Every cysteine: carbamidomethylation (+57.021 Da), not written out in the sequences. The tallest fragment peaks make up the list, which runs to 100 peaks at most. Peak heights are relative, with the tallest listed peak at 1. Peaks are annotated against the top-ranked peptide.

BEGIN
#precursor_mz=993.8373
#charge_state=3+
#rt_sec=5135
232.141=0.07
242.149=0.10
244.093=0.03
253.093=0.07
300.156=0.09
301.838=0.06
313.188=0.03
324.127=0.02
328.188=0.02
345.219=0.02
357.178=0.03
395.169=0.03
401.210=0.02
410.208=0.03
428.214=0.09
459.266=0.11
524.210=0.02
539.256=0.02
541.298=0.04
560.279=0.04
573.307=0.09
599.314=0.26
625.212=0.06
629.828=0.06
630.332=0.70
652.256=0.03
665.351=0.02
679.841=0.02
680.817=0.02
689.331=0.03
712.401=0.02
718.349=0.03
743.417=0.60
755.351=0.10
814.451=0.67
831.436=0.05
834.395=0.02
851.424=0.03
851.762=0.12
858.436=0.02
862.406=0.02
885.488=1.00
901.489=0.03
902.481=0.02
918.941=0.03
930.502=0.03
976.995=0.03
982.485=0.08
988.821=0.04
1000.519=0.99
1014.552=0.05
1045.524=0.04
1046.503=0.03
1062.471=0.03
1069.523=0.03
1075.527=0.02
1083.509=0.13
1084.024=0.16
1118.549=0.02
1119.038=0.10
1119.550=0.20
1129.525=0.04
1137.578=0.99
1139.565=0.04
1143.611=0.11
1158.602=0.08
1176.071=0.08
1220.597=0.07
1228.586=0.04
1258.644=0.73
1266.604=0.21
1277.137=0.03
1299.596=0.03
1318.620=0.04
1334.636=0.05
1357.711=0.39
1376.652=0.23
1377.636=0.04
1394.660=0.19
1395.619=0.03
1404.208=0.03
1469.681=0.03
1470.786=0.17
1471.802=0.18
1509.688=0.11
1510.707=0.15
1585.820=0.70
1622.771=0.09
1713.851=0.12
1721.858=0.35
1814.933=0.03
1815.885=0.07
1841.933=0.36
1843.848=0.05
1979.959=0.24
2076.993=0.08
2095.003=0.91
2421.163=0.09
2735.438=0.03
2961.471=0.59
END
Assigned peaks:
  232.141 y2 +GR
  345.219 y3 +L
  459.266 y5 +GG
  573.307 y6 +N
  630.332 y7 +G
  743.417 y8 +L
  814.451 y9 +A
  885.488 y10 +A
  1000.519 y11 +D
  1137.578 y12 +H
  1266.604 y13 +E
  1394.660 y14 +Q
  1509.688 y15 +D
  755.351 y15^2+
  1622.771 y16 +I
  1721.858 y17 +V
  918.941 y18^2+ +D
  242.149 b3 +AGL
  313.188 b4 +A
  428.214 b5 +D
  541.298 b6 +L
  901.489 b9 +GFR
  1143.611 b11 +IE
  1258.644 b12 +D
  629.828 b12^2+
  1357.711 b13 +V
  1470.786 b14 +I
  1585.820 b15 +D
  1713.851 b16 +Q
  1979.959 b18 +EH
  2095.003 b19 +D
  1083.509 b20^2+ +A
  1119.038 b21^2+ +A
  1119.550 y12-H2O
  560.279 y12-H2O^2+
  1376.652 y14-H2O
  1377.636 y14-NH3
  689.331 y14-NH3^2+
  2421.163 y23-H2O
  410.208 b5-H2O
  2076.993 b19-H2O
  244.093 internal DQ
  253.093 internal HD
  324.127 internal HDA
  328.188 internal DVI
  357.178 internal IDQ
  395.169 internal QEH
  1471.802 b14 M+1
Best candidate: AGLADLGFRIEDVIDQEHDAALGNGGLGR 0.99
Modifications: none
Formula: C127H203N39O44
Theoretical neutral mass: 2978.4846 Da
Precursor error: +1.8 ppm
Share of listed intensity explained: 77%
Bond coverage: 21 of 28
Organism: Sordaria macrospora
Stretches of unproven order: A1-L3, G7-R9, I10-E11, G28-R29
Apparently also in the isolation window: IDALM(ox)QAVDDWIPTPER, charge 2, m/z 993.48; its peaks: b3 300.156, y3 401.210, y5 599.314, y6 712.401, b8 858.436

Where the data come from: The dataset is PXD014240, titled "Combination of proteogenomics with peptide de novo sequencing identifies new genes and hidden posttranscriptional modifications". Species sampled: Sordaria macrospora. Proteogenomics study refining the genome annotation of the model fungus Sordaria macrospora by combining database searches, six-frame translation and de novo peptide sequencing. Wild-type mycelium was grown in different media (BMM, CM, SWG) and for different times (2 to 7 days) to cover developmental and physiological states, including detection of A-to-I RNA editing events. The sample: strain: R19027 (wild type); genotype: wild type; genome: PRJNA391581; material: mycelium; time: 7 days; medium: BMM liquid medium; method: trypsin digestion, pH 8. Digestion was done with trypsin.